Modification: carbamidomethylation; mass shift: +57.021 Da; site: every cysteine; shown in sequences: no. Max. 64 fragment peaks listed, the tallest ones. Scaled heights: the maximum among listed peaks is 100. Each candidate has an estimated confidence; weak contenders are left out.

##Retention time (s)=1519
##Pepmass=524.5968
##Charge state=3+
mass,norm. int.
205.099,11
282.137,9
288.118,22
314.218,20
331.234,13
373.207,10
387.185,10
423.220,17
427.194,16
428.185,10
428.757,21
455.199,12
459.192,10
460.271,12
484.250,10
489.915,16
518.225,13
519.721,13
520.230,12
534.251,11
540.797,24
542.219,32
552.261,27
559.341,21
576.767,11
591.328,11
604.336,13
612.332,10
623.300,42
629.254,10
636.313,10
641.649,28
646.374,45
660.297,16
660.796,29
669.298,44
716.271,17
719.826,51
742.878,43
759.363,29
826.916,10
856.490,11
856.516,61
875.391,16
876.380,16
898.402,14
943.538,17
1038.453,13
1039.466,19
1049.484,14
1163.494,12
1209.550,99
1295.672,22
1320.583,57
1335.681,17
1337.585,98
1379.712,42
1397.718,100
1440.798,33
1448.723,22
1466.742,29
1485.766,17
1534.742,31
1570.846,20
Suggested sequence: SSTDTHSPISVEAIK
Confidence: 0.99
PTMs: none | Chemical formula: C66H110N18O26 | Intensity explained: 30% | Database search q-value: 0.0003 | Observed mass: 1570.769 Da
Labelled peaks:
y13 1397.718
y8 856.516
y6 646.374
y14²⁺ 742.878
y13-H2O 1379.712
y14-H2O 1466.742
y10²⁺ 540.797
y5 559.341
y8²⁺ 428.757
y9 943.538
b7 716.271
y3 331.234
y4 460.271
y11²⁺ 591.328
b6 629.254
int(SVEA) 387.185

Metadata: For digestion, trypsin was used.